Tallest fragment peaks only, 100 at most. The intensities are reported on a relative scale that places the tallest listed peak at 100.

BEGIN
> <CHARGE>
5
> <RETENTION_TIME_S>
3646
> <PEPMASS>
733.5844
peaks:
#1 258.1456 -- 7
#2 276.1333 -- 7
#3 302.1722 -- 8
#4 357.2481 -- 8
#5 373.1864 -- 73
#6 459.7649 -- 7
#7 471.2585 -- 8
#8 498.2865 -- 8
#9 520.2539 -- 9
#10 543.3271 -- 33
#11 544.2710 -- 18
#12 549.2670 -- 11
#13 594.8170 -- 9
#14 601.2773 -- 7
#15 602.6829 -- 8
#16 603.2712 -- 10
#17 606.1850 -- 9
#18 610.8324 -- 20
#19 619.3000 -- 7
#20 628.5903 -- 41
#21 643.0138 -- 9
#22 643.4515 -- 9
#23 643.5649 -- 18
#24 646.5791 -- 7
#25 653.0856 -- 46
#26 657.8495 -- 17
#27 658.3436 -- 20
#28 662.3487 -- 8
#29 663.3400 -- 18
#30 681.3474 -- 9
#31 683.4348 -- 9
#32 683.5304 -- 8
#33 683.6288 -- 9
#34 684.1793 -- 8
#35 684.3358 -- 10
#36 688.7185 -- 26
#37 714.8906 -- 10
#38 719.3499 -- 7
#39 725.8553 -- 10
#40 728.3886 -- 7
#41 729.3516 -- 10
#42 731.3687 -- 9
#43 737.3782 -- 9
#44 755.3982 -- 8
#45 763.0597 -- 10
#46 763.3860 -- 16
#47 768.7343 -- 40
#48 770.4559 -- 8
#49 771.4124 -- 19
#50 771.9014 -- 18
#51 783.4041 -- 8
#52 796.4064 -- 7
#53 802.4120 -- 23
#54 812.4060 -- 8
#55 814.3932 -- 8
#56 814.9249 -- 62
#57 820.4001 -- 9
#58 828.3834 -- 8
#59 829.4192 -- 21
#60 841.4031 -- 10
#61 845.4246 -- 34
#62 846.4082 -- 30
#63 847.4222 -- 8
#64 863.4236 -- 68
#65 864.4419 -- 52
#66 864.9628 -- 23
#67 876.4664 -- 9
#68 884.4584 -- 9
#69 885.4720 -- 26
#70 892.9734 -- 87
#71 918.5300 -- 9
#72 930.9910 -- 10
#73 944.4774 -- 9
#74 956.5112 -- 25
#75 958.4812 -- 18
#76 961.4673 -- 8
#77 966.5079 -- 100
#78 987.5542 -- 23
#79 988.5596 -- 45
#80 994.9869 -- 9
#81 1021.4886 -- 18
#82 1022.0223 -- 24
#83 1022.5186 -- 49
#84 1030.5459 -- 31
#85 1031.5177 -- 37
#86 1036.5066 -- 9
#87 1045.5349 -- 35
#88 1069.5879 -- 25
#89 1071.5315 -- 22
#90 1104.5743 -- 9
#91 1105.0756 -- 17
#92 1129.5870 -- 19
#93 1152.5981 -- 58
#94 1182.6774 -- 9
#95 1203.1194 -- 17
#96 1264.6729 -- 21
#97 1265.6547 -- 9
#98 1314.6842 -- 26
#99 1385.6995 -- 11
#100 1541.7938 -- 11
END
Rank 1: FGLSSGLSNPVSLTPFQFGVSNLGQEEKKEELPK
P(correct): 90%
Modified residues: none | Formula: C165H259N41O53 | Monoisotopic mass: 3662.8832 Da | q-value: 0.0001 | Source protein: Nuclear pore complex protein Nup153 (NUP153, P49790) | Organism: Homo sapiens | Observed mass: 3662.886 Da
Labelled peaks: 357.2481 (y_3); 1314.6842 (y_11); 657.8495 (y_11(2+)); 771.4124 (y_13(2+)); 814.9249 (y_14(2+)); 892.9734 (y_16(2+)); 966.5079 (y_17(2+)); 1030.5459 (y_18(2+)); 1152.5981 (y_20(2+)); 768.7343 (y_20(3+)); 1203.1194 (y_21(2+)); 802.4120 (y_21(3+)); 549.2670 (b_6); 662.3487 (b_7); 863.4236 (b_9); 884.4584 (y_16-NH3(2+)); 1022.0223 (y_18-NH3(2+)); 731.3687 (b_8-H2O); 845.4246 (b_9-H2O); 846.4082 (b_9-NH3); 258.1456 (int. GLS); 302.1722 (int. SLT); 373.1864 (int. PFQ); 520.2539 (int. PFQF); 1022.5186 (y_18-NH3(2+) M+1)

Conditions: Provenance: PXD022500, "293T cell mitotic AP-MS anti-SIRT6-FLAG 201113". Biological source: Homo sapiens. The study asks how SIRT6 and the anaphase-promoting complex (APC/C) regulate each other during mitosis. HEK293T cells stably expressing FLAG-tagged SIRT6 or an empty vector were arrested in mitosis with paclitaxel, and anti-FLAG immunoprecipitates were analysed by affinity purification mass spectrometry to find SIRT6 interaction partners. Sample conditions: strain: HEK293T; material: cells; treatment: paclitaxel (mitotic arrest); time: mitosis; medium: DMEM with 10% fetal bovine serum; extract: anti-FLAG immunoprecipitation, in-gel digest. Proteins were subjected to digestion with trypsin. Instrument: Q Exactive HF (fragmentation by HCD).